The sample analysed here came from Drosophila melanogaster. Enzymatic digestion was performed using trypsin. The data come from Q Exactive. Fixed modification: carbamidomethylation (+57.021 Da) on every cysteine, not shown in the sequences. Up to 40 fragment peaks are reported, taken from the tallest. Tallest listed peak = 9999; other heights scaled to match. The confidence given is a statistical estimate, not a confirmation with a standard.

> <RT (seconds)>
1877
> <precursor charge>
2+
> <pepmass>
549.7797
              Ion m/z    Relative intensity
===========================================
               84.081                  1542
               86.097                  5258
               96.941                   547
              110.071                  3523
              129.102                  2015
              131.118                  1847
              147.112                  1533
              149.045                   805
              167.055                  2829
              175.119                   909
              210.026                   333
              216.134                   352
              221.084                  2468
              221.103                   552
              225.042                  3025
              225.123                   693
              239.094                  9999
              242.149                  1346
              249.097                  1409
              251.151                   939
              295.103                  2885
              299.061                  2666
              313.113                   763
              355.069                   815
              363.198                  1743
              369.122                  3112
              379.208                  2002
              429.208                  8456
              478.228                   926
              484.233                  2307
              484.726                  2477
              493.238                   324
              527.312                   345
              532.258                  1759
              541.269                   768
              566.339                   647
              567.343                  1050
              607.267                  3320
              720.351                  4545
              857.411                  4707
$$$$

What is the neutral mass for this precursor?
It comes to 1097.545 Da, via (m/z − 1.00728) × 2.

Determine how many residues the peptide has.
It has 9 residues.

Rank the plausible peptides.
IQHLEDTSR, 0.99

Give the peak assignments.
86.097 is immonium L/I, 110.071 is immonium H, 175.119 is y(1), 225.123 is b(2)-NH3, 242.149 is b(2), 251.151 is int HL, 363.198 is y(3), 379.208 is b(3), 429.208 is y(7)(2+), 478.228 is y(4), 484.233 is y(8)-H2O(2+), 484.726 is y(8)-NH3(2+), 493.238 is y(8)(2+), 541.269 is parent-NH3(2+), 607.267 is y(5), 720.351 is y(6), 857.411 is y(7)

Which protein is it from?
Titin (sls, Q9I7U4), residues 1935 to 1943.

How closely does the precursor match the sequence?
The deviation from the calculated m/z of 549.7805 is -1.5 ppm.

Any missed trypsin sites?
It has none.

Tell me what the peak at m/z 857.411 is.
m/z 857.411 is identified as y(7), representing the last 7 residues (HLEDTSR), charge 1+.